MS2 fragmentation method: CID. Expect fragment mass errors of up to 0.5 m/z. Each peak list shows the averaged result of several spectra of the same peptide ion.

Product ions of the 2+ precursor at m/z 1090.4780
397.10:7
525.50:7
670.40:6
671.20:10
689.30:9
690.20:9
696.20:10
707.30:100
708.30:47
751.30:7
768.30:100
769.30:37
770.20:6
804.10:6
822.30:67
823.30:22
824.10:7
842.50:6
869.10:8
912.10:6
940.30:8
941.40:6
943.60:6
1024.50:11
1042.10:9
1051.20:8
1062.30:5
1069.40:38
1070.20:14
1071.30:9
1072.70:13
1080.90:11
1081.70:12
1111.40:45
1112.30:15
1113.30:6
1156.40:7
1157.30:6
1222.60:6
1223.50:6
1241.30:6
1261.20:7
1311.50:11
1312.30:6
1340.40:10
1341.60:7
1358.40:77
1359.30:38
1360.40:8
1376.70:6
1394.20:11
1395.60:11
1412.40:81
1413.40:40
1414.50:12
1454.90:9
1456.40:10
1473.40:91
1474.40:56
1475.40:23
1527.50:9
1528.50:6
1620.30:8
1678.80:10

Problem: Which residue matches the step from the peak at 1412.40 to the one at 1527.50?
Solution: For a gap of 115.10, the match is aspartate (D), with residue mass 115.03.

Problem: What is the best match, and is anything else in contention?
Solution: Q(-17.03)REQQDTAESSDDFGSQLR
Assignment confidence: confident

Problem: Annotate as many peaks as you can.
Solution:
ion	m/z
y(6)	707.30
y(7)	822.30
y(9)	1024.50
y(10)	1111.40
y(12)	1311.50
y(13)	1412.40
y(14)	1527.50
b(3)	397.10
b(6)	768.30
b(8)	940.30
b(9)	1069.40
b(10)	1156.40
b(12)	1358.40
b(13)	1473.40
y(6)-H2O	689.30
y(6)-NH3	690.20
y(11)-NH3	1223.50
y(13)-NH3	1395.60
b(6)-NH3	751.30
b(12)-H2O	1340.40
b(13)-NH3	1456.40
precursor-H2O++	1081.70
y(6) isotope	708.30
b(6) isotope	769.30
y(7) isotope	823.30
b(8) isotope	941.40
y(10) isotope	1112.30
b(10) isotope	1157.30
y(12) isotope	1312.30
b(12)-H2O isotope	1341.60
b(12) isotope	1359.30
y(13) isotope	1413.40
b(13) isotope	1474.40
y(14) isotope	1528.50